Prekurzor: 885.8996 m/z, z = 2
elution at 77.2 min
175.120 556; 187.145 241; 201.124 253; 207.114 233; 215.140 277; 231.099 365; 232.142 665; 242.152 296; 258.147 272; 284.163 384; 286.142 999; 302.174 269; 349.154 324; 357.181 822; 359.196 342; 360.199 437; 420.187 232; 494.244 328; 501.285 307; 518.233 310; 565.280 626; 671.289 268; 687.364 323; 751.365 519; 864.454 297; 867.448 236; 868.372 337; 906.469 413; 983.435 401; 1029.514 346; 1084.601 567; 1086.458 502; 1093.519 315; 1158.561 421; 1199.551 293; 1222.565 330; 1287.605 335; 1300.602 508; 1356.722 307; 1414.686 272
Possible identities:
1. FSNAEENDLWAAM[+15.9949]TR | near certain
PTMs: oxidation on M13; Monoisotopic mass: 1769.7679 Da; Mass error: +9.5 ppm; Share of listed intensity explained: 35%; Bond coverage: 9 of 14; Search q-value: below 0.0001; Neutral mass: 1769.785 Da; Residues whose order the peaks leave open: F1-N3, N7-D8, A12-T14
Annotated peaks: 175.120 (y1); 207.114 (a2); 349.154 (b3); 420.187 (b4); 494.244 (y4); 501.285 (y5-CH4SO); 565.280 (y5); 687.364 (y6-CH4SO); 751.365 (y6); 864.454 (y7); 1029.514 (y9-CH4SO); 1093.519 (y9); 1158.561 (y10-CH4SO); 1222.565 (y10); 1287.605 (y11-CH4SO)

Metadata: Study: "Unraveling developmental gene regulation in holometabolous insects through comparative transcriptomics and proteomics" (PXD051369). The sample was taken from Bombyx mori. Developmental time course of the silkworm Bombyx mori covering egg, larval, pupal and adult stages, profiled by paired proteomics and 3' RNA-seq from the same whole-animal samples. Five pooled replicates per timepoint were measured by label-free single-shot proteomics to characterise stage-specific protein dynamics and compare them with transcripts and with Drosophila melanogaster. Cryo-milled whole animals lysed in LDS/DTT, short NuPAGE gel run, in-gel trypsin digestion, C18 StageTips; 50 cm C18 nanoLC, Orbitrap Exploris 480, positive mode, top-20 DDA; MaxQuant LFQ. Recorded for this sample: material: whole animal; time: egg, freshly laid (white); stage: egg. The protease here was trypsin. How were the spectra acquired? On Orbitrap Exploris 480, using HCD.